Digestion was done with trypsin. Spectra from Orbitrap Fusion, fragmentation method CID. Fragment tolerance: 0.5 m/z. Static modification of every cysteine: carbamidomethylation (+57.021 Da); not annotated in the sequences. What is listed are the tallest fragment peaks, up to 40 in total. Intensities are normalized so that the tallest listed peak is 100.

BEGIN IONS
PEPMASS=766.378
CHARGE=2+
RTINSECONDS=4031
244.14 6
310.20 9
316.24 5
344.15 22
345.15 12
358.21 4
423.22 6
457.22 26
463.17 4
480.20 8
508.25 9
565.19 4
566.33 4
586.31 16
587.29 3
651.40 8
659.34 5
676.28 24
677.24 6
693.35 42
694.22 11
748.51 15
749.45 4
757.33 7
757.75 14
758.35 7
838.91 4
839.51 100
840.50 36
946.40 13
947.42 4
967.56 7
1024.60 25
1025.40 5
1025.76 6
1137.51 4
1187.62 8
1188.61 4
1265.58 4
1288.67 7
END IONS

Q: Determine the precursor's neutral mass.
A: 1530.741 Da, where the mass equals 2 times (m/z − 1.00728).

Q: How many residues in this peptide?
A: The peptide is 14 residues long.

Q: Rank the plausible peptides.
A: MVNYGQPGVDLNPK
Reliability: very high

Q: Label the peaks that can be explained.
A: 244.14 y2; 358.21 y3; 586.31 y5; 839.51 y8; 967.56 y9; 1024.60 y10; 1187.62 y11; 651.40 y12(2+); 345.15 b3; 508.25 b4; 565.19 b5; 693.35 b6; 946.40 b9; 1288.67 b12; 676.28 b6-NH3; 480.20 a4; 757.33 p-H2O(2+); 587.29 y5 M+1; 677.24 b6-NH3 M+1; 694.22 b6 M+1; 840.50 y8 M+1; 947.42 b9 M+1; 1025.40 y10 M+1; 1188.61 y11 M+1

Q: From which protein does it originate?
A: dolichyl-diphosphooligosaccharide--protein glycotransferase (AB1Y20_002495, A0AB34JBU5), residues 693 to 706.

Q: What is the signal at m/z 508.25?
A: m/z 508.25 is labelled b4, which refers to the first 4 residues (MVNY), charge 1+.

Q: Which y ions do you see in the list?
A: y2, y3, y5, y8, y9, y10, y11 and y12.

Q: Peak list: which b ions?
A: b3, b4, b5, b6, b9 and b12.